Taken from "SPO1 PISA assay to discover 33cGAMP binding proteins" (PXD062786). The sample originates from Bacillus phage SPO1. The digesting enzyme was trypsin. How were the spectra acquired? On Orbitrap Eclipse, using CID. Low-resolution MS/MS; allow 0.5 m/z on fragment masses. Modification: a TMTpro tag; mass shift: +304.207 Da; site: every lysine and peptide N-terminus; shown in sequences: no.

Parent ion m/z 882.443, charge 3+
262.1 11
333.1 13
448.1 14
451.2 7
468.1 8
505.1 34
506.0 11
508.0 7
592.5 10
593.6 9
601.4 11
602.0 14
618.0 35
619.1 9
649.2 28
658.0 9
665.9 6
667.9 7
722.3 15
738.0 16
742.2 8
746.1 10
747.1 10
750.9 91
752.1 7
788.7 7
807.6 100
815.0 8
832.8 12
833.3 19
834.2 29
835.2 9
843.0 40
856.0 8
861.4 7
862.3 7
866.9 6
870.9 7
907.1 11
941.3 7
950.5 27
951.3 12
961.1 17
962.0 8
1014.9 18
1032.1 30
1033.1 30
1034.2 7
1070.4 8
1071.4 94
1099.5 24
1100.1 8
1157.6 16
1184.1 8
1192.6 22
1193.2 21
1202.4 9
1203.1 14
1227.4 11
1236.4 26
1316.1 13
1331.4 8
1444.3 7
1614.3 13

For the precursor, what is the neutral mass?
Result 2644.307 Da; calc: (m/z − 1.00728) × 3.

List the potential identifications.
  YTVM[+15.9949]NGDTLQGIAQSQLGDASR, probability 0.99

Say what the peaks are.
| m/z | ion |
|---|---|
| 262.1 | y2 |
| 333.1 | y3 |
| 448.1 | y4 |
| 505.1 | y5 |
| 618.0 | y6 |
| 746.1 | y7 |
| 833.3 | y8 |
| 961.1 | y9 |
| 1032.1 | y10 |
| 665.9 | y13 2+ |
| 722.3 | y14 2+ |
| 468.1 | b1 |
| 750.9 | b11 2+ |
| 807.6 | b12 2+ |
| 843.0 | b13 2+ |
| 950.5 | b15 2+ |
| 1014.9 | b16 2+ |
| 1071.4 | b17 2+ |
| 1099.5 | b18 2+ |
| 1192.6 | b20 2+ |
| 1236.4 | b21 2+ |
| 941.3 | b15-H2O 2+ |
| 1202.4 | b8 or y12 |
| 506.0 | y5 13C |
| 619.1 | y6 13C |
| 962.0 | y9 13C |

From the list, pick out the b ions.
b1, b11, b12, b13, b15, b16, b17, b18, b20 and b21.

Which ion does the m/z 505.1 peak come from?
m/z 505.1, ion y5, the last 5 residues (GDASR), charge 1+.

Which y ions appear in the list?
y2, y3, y4, y5, y6, y7, y8, y9, y10, y13 and y14.